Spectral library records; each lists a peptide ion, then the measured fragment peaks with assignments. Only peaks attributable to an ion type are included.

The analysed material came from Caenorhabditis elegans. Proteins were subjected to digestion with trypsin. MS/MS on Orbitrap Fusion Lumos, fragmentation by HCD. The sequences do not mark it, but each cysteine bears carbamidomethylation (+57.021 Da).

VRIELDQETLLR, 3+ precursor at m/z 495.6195
120.081,15 = b(2)-NH3 2+
175.119,51 = y(1)
256.177,11 = b(2)
271.177,12 = y(2)-NH3
288.204,43 = y(2)
401.289,44 = y(3)
498.306,100 = b(4)
502.337,100 = y(4)
611.390,49 = b(5)
613.365,15 = y(5)-H2O
631.378,64 = y(5)
726.417,91 = b(6)
742.413,38 = y(6)-NH3
759.433,15 = y(6)
854.476,34 = b(7)
Confidence: 0.99